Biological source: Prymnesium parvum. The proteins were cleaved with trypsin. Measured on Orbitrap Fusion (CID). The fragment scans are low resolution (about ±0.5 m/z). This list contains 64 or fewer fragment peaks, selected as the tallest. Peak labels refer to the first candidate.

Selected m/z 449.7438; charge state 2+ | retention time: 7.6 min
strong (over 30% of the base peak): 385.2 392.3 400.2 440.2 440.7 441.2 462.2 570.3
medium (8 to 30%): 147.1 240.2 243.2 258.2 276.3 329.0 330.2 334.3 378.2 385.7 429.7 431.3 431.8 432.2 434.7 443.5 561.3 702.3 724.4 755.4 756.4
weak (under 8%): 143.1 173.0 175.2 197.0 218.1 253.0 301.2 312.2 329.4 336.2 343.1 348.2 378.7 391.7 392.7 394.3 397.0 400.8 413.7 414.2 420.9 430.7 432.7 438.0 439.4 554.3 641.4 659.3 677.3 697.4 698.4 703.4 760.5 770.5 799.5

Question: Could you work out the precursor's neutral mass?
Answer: The m/z less the proton mass (1.00728), all multiplied by 2, is 897.473 Da.

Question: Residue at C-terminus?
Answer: R (arginine).

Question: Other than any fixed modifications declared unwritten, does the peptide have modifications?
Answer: The answer is no.

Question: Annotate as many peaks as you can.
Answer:
173.0	a2
175.2	y1
240.2	b3-H2O
258.2	b3
301.2	a4
385.2	y8²⁺
400.2	b5
440.7	prec-H2O²⁺
570.3	y5
641.4	y6
724.4	b8

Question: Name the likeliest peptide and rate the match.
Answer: EAGAAAPRR
Confidence: 98%

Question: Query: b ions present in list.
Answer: b3, b5 and b8.

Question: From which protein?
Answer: 1-phosphatidylinositol 4-kinase (AB1Y20_011834, A0AB34IHM6), residues 388 to 396.